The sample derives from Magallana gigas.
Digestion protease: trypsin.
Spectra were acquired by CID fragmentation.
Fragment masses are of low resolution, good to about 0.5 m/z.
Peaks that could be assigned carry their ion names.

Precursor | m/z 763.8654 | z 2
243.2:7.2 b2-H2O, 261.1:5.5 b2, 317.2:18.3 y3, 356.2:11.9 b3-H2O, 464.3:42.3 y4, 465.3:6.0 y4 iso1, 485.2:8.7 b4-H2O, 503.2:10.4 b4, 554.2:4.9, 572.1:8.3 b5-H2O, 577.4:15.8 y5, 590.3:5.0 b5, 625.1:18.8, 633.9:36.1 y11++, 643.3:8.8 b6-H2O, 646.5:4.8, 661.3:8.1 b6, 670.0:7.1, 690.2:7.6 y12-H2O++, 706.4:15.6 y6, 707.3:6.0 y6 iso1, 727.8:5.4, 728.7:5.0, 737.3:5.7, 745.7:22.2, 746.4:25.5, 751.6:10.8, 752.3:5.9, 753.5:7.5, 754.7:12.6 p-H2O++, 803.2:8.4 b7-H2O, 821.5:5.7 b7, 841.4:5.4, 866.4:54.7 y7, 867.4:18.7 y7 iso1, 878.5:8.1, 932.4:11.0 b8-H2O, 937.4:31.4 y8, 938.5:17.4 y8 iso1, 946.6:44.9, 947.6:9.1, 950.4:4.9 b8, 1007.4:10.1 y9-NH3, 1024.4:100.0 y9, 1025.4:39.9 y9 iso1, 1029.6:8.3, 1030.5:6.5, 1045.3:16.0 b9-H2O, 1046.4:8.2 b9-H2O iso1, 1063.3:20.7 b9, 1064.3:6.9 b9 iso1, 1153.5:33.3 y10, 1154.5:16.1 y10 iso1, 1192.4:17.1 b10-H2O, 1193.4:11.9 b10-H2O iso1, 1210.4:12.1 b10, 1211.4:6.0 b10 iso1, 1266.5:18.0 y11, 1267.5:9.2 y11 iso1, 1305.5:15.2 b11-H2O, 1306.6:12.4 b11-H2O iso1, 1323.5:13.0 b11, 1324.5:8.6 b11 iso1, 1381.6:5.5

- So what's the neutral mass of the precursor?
  Computed: 1525.716 Da. Method: (m/z − 1.00728) × 2.

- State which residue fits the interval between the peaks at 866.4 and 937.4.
  The interval measures 71.0 and matches alanine (A), residue mass 71.0.

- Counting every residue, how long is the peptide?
  Length: 13 residues.

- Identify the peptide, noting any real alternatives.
  EMLESAC(+57.02)ELFLGK
Chance of being right: 0.99
Close rivals: nothing close

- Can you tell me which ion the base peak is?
  Ion: y9. m/z: 1024.4. Corresponds to the last 9 residues (SACELFLGK), charge 1+.